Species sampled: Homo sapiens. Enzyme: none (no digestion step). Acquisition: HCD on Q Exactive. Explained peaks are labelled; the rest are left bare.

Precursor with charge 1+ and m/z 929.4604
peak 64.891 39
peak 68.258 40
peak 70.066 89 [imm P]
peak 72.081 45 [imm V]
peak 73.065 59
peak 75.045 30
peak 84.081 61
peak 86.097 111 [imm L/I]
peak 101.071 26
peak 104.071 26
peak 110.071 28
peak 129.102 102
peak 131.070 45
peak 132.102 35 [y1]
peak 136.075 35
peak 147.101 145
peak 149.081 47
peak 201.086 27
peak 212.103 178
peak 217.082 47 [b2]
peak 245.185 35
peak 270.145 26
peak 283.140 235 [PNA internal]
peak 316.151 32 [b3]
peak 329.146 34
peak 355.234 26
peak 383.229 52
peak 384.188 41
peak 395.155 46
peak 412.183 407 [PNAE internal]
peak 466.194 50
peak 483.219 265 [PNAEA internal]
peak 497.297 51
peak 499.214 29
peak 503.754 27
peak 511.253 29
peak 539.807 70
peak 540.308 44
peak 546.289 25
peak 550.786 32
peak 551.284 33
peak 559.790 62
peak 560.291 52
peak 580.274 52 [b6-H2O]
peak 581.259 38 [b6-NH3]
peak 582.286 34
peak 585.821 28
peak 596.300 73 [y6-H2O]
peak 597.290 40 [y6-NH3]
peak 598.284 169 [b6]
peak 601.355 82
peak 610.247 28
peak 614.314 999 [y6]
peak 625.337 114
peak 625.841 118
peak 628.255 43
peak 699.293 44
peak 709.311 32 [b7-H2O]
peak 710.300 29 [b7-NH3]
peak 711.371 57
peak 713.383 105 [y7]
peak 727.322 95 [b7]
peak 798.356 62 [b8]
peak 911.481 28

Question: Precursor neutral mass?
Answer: Take the m/z, subtract 1.00728, multiply what remains by 1, and you get 928.453 Da.

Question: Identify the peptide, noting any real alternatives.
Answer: SEVPNAEAL (near certain, 99%)

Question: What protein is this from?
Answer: Myosin-IIIb (MYO3B, Q8WXR4), residues 629 to 637.

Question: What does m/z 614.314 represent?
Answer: Ion: y6. m/z: 614.314. Corresponds to the last 6 residues (PNAEAL), charge 1+.